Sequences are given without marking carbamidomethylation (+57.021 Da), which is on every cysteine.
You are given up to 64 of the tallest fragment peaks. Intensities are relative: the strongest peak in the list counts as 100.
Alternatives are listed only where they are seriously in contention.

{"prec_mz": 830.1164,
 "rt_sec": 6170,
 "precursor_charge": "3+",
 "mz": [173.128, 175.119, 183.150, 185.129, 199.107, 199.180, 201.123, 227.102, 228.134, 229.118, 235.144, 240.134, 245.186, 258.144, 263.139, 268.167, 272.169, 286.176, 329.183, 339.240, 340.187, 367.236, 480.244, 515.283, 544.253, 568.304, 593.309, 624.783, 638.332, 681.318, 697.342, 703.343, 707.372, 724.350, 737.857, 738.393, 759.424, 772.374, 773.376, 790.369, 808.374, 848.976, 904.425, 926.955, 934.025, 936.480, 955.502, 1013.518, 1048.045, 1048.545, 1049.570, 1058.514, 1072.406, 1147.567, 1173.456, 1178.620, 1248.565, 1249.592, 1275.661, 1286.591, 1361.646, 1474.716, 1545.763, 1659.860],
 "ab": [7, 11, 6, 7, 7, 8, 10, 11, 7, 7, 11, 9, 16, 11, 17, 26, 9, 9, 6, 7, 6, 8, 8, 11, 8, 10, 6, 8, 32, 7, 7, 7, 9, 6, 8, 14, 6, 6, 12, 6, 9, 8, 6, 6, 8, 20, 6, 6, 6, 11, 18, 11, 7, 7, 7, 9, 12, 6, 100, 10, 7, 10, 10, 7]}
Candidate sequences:
  KSEAVGMSNQTDLLALGTAVGSILL: 90%
Modifications: none
Molecular formula: C107H186N28O37S
Precursor error: +0.8 ppm
Intensity explained: 23%
Cleavages seen: 9 of 24
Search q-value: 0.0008
Source protein: WD repeat-containing protein 43 (WDR43, Q15061)
Residues: 84-108
Cleavage: one end was not made by the enzyme
Order taken from the database: K1-V5, G6-M7, Q10-D12, L16-I23
Fragment assignments:
b2-NH3 199.107
internal AVG 228.134
y2 245.186
b5++ 258.144
internal GTAV 329.183
b5 515.283
b12++ 624.783
b13++ 681.318
b7 703.343
b14++ 737.857
b8-H2O 772.374
b15++ 773.376
b8 790.369
b9 904.425
b21-H2O++ 1013.518
b12 1248.565
b13 1361.646
b14 1474.716
b15 1545.763

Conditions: This one is from Homo sapiens. Experimental condition: material: cells; extract: anti-Flag immunoprecipitation. Protease: trypsin. Setup: Q Exactive HF, HCD.